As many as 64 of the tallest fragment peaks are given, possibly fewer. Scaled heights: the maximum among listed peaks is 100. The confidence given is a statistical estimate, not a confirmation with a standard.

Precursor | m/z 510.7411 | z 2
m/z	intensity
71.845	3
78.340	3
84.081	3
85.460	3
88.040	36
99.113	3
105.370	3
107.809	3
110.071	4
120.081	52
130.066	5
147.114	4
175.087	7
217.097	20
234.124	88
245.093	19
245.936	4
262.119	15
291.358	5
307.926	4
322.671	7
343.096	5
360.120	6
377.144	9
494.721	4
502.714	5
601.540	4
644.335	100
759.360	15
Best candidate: NFDPNNATK, 90%
Elemental formula: C43H65N13O16
Precursor error: +0.4 ppm
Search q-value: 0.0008
Measured neutral mass: 1019.468 Da
Residues whose order the peaks leave open: N1-F2, P4-T8
Matched peaks:
147.114  y1
644.335  y6
322.671  y6^2
759.360  y7
262.119  b2
377.144  b3
245.093  b2-NH3
360.120  b3-NH3
234.124  a2
84.081  imm(K-NH3)
88.040  imm(D)
120.081  imm(F)

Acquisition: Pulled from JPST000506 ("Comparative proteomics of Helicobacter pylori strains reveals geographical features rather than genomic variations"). Sample conditions: organism: Helicobacter pylori. For digestion, trypsin was used.